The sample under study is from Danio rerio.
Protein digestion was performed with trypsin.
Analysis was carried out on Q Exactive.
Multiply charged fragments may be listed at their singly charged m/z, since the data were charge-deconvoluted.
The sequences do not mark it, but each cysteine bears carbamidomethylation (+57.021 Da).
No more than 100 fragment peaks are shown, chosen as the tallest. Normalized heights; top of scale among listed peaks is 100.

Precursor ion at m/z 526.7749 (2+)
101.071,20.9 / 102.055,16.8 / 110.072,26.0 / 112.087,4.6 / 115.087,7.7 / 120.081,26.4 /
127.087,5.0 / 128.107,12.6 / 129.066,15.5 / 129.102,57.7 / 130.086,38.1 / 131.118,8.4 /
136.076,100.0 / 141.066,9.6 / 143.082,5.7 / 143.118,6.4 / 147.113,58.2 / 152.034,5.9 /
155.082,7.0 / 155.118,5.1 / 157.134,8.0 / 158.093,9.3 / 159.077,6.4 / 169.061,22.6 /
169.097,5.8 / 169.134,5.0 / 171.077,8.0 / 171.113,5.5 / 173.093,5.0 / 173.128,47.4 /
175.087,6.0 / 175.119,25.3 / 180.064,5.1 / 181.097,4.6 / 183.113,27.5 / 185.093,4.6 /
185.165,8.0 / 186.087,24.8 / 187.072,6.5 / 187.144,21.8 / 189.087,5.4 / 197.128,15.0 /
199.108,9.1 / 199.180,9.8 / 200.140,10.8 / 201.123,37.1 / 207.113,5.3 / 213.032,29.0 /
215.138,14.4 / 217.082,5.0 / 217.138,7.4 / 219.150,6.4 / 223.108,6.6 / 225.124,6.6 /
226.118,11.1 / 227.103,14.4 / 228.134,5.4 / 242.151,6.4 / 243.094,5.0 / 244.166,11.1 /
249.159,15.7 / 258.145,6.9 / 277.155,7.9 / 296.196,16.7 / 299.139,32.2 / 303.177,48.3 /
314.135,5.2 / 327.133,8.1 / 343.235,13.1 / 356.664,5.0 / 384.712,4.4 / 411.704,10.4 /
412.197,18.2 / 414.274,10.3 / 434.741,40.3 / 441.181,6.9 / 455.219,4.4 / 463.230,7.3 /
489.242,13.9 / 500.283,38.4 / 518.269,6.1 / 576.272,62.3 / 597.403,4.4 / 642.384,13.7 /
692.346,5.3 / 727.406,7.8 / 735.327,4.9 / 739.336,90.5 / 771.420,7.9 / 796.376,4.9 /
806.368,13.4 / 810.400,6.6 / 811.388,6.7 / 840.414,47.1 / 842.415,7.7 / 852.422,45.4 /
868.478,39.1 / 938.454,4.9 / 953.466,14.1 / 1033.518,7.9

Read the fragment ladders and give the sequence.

The precursor is at m/z 526.7749, its charge is 2+, and its neutral mass is 1051.535 Da.

y series (read from the C-terminus; start 19.018, water plus a proton):
y1 175.119: +156.101 = R
y? 303.177: +128.058 = perhaps Q, or A + G (order unknown)
y? 489.242: +186.065 = perhaps W, or A + D, or E + G (order unknown)
y? 576.272: +87.030 = S
y? 739.336: +163.064 = Y
y? 852.422: +113.086 = L/I
y? 953.466: +101.044 = T
Last y -> MH+ (whole peptide): 99.08 = V

What the steps support is VTLYS[186.065][128.058]R; they leave the rest open. L = Leu or Ile.

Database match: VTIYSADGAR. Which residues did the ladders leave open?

186.065 = AD (calculated 186.064)
128.058 = GA (calculated 128.059)
Total: 1051.530 Da calculated, 1051.535 Da from the precursor.

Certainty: fairly confident
Assigned peaks: 112.087 [imm(R-NH3)] | 136.076 [imm(Y)] | 158.093 [y1-NH3] | 173.128 [a2] | 175.119 [y1] | 183.113 [b2-H2O] | 201.123 [b2] | 296.196 [b3-H2O] | 303.177 [y3] | 489.242 [y5] | 576.272 [y6] | 739.336 [y7] | 852.422 [y8] | 953.466 [y9]